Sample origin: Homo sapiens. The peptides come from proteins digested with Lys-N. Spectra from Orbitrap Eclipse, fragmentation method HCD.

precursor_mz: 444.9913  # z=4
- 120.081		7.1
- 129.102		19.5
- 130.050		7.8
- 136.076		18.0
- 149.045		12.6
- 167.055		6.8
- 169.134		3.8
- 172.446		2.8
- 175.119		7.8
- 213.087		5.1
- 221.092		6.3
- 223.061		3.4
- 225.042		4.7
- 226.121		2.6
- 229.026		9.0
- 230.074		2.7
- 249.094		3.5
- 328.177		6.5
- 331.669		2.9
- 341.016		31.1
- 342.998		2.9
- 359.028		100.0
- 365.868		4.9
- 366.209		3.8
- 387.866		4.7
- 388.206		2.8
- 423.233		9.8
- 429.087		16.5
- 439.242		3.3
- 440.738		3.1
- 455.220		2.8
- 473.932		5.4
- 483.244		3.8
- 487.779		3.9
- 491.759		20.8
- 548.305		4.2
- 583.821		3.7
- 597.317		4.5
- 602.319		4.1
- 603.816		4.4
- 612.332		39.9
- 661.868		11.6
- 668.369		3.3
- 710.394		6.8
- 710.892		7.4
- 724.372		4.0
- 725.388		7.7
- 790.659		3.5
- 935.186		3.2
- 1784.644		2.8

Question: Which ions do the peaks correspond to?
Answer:
175.119,y1
366.209,y6++
423.233,y7++
491.759,y8++
328.177,y8+++
548.305,y9++
365.868,y9+++
583.821,y10++
612.332,y11++
661.868,y12++
710.394,y13++
473.932,y13+++
455.220,b4
483.244,y8-NH3++
603.816,y11-NH3++
226.121,b2-NH3
440.738,precursor-NH3++++
710.892,y13++ M+1

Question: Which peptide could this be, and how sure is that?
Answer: KNDPVGAIHNAESLRR
ID confidence: 99%

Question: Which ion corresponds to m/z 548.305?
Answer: The signal at m/z 548.305 is annotated y9++: the last 9 residues (IHNAESLRR), charge 2+.

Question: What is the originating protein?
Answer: Mitochondrial chaperone BCS1 (BCS1L, Q9Y276), residues 404 to 419.

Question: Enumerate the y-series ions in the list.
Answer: y1, y6, y7, y8, y9, y10, y11, y12 and y13.